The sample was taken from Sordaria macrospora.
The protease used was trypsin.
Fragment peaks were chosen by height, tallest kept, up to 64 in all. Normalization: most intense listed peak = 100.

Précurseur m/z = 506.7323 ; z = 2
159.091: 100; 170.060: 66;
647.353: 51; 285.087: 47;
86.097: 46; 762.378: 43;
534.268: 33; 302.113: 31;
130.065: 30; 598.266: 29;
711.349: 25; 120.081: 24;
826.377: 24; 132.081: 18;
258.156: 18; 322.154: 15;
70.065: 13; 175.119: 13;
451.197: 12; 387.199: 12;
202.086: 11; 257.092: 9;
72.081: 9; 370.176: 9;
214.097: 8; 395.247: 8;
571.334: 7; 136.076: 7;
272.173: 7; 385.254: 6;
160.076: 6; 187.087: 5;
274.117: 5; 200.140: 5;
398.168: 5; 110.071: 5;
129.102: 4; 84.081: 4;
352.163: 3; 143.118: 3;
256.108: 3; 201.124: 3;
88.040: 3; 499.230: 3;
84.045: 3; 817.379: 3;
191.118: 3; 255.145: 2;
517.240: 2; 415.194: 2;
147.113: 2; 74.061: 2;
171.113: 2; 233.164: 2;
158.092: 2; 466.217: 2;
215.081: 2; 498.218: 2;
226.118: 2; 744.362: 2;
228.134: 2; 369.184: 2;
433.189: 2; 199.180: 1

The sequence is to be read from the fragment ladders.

Precursor m/z 506.7323, charge 2+, neutral mass 1011.450 Da.

y ions, from the C-terminus, starting at water plus a proton (19.018):
y1 175.119: +156.101 = R
y2 322.154: +147.035 = M(+15.99)
y3 451.197: +129.043 = E
y4 598.266: +147.069 = F
y5 711.349: +113.083 = L/I
y6 826.377: +115.028 = D
From the last y ion up to MH+: 186.08 = W

b series, N-terminal end first, starting from the mass of a proton (1.007):
b2 302.113: +301.106 = maybe D + W; order not shown
b3 415.194: +113.081 = L/I

The assignment is WDLFEM(ox)R, and calculation gives its mass as 1011.448 Da. These steps cannot tell L from I.

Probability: 99%
Marked peaks:
ion	m/z
y1	175.119
y2	322.154
y3	451.197
y4	598.266
y5	711.349
y6	826.377
b2	302.113
b3	415.194
y1-NH3	158.092
y2-CH4SO	258.156
y3-H2O	433.189
y4-CH4SO	534.268
y5-CH4SO	647.353
y6-CH4SO	762.378
a2	274.117
a3	387.199
precursor-NH3²⁺	498.218
imm. E-H2O	84.045
imm. L/I	86.097
imm. D	88.040
imm. F	120.081
imm. W	159.091